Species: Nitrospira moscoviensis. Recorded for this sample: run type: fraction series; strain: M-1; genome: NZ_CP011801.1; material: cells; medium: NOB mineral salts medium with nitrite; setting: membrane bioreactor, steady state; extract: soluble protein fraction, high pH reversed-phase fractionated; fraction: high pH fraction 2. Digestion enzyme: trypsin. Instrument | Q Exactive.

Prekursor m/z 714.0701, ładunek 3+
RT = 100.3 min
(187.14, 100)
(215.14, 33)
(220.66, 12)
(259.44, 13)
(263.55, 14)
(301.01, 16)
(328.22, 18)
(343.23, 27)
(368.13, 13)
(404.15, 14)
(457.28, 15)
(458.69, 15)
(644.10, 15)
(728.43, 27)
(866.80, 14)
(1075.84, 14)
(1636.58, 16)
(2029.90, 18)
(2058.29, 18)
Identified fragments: 343.23 y3, 457.28 y4, 728.43 y7, 215.14 b2, 328.22 b3, 187.14 a2
Peptide: TILISVMLANNEIGTINPVK
Conf.: 0.90
Runners-up: none
Modified residues: none | Precursor mass error: -4.1 ppm | Matched intensity: 54% | Cleavages seen: 5 of 19 | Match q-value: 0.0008 | Source protein: Cysteine desulfurase IscS (iscS, A0A0K2GIC1) | Residues: 144-163 | Taxon: Nitrospira moscoviensis | Observed mass: 2139.188 Da | Order taken from the database: T1-I2, I4-I13, G14-I16, P18-K20